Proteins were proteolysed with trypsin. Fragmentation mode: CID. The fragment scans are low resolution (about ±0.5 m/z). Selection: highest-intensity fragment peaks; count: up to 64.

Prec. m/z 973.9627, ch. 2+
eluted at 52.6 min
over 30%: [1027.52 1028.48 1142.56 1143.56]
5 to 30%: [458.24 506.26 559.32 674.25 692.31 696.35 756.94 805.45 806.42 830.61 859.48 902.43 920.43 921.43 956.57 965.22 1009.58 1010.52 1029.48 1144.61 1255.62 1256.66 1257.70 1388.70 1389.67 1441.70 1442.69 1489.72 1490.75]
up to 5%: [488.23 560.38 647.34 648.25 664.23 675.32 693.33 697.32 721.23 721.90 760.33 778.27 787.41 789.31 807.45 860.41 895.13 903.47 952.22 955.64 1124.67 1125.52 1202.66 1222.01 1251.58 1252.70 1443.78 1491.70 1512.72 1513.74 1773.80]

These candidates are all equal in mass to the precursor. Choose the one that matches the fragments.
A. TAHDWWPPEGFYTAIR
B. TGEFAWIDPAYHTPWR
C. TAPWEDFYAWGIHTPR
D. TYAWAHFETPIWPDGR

Final answer: B, TGEFAWIDPAYHTPWR. Matches (b and y ions) = 3 for A, 20 for B, 3 for C and 1 for D.

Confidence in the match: 0.99
What each peak is:
* 458.24 = y3
* 488.23 = b5-H2O
* 506.26 = b5
* 559.32 = y4
* 560.38 = y4 isotope
* 664.23 = a6
* 674.25 = b6-H2O
* 692.31 = b6
* 693.33 = b6 isotope
* 696.35 = y5
* 697.32 = y5 isotope
* 756.94 = y12++
* 787.41 = b7-H2O
* 805.45 = b7
* 806.42 = b7 isotope
* 830.61 = y13++
* 859.48 = y6
* 860.41 = y6 isotope
* 895.13 = y14++
* 902.43 = b8-H2O
* 903.47 = b8-H2O isotope
* 920.43 = b8
* 921.43 = b8 isotope
* 965.22 = precursor-H2O++
* 1009.58 = y8-H2O
* 1027.52 = y8
* 1028.48 = y8 isotope
* 1124.67 = y9-H2O
* 1142.56 = y9
* 1143.56 = y9 isotope
* 1251.58 = b11
* 1252.70 = b11 isotope
* 1255.62 = y10
* 1256.66 = y10 isotope
* 1388.70 = b12
* 1389.67 = b12 isotope
* 1441.70 = y11
* 1442.69 = y11 isotope
* 1489.72 = b13
* 1490.75 = b13 isotope
* 1512.72 = y12